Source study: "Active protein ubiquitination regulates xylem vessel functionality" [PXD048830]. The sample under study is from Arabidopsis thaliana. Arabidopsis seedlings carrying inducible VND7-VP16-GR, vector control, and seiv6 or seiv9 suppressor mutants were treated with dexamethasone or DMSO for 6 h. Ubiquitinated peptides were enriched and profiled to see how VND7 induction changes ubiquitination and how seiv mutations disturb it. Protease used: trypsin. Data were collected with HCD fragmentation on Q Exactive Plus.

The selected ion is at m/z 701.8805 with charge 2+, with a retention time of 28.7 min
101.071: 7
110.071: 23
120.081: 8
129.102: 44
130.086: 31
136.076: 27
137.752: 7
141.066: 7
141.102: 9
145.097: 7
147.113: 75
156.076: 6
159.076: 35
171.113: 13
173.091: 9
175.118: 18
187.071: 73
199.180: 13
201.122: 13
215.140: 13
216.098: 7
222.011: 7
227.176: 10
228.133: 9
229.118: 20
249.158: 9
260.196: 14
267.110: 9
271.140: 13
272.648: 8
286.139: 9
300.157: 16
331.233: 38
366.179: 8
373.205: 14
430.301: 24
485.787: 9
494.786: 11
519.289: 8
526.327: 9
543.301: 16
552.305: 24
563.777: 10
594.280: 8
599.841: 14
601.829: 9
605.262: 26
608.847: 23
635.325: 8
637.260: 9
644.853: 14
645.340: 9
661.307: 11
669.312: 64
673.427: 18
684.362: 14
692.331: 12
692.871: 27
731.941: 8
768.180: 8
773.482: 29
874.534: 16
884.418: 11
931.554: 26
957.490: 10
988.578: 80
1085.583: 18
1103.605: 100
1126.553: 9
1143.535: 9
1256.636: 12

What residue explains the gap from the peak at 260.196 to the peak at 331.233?
A gap of 71.037 fits alanine (A), residue mass 71.037.

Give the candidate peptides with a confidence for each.
GEIDGGTTK(gg)VAIK
ID confidence: almost certain

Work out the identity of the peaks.
129.102,y1-H2O
130.086,y1-NH3
147.113,y1
159.076,a2
171.113,VA internal
187.071,b2
201.122,ID-CO internal
216.098,GGT internal
229.118,ID internal
260.196,y2
286.139,IDG internal
300.157,b3
331.233,y3
430.301,y4
485.787,y9-H2O^2+
494.786,y9^2+
543.301,y10-H2O^2+
552.305,y10^2+
563.777,b11-NH3^2+
599.841,y11-H2O^2+
608.847,y11^2+
692.871,p-H2O^2+
773.482,y6
874.534,y7
931.554,y8
988.578,y9
1085.583,y10-H2O
1103.605,y10
1256.636,b12